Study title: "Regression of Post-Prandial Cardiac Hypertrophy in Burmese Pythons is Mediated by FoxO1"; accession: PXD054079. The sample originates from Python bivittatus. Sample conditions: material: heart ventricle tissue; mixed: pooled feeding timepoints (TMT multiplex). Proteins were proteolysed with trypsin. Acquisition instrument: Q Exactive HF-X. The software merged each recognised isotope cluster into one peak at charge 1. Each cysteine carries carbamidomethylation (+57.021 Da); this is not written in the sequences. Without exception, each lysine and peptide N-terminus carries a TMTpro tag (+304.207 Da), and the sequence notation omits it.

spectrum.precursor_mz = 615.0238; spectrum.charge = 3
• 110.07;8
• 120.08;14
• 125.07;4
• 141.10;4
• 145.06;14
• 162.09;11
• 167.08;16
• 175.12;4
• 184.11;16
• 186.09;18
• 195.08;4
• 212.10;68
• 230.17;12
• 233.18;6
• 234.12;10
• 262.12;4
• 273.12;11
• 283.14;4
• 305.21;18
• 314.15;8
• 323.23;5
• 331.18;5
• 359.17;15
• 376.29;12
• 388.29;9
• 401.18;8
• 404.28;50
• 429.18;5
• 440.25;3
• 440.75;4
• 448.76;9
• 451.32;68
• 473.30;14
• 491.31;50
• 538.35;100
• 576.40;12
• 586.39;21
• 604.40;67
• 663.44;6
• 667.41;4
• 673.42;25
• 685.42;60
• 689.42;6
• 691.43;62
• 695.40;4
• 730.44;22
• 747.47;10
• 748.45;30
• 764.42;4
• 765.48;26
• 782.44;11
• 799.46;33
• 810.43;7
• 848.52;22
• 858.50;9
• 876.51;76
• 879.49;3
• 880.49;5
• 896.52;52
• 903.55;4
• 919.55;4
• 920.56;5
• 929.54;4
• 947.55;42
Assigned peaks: 451.32 is y1 | 538.35 is y2 | 685.42 is y3 | 799.46 is y4 | 896.52 is y5 | 448.76 is y5++ | 404.28 is b1 | 491.31 is b2 | 604.40 is b3 | 691.43 is b4 | 748.45 is b5 | 876.51 is b6 | 947.55 is b7 | 667.41 is y3-H2O | 782.44 is y4-NH3 | 879.49 is y5-NH3 | 440.25 is y5-NH3++ | 473.30 is b2-H2O | 586.39 is b3-H2O | 673.42 is b4-H2O | 730.44 is b5-H2O | 858.50 is b6-H2O | 929.54 is b7-H2O | 376.29 is a1 | 576.40 is a3 | 663.44 is a4 | 848.52 is a6 | 919.55 is a7 | 145.06 is internal SG | 184.11 is internal PN-CO | 186.09 is internal GQ | 212.10 is internal PN | 234.12 is internal NF-CO | 262.12 is internal NF | 273.12 is internal SGQ | 283.14 is internal APN | 359.17 is internal PNF | 120.08 is immonium F | 305.21 is tag ion | 440.75 is y5-NH3++ M+1
Matches:
1. VSLSGQAPNFSK 0.99
Modifications: only the fixed ones; Elemental formula: C70[13C]14H137N17[15N]4O24; Matched intensity: 86%; Cleavages seen: 11 of 11; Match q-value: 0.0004; Protein's organism: Python bivittatus; Precursor neutral mass: 1842.050 Da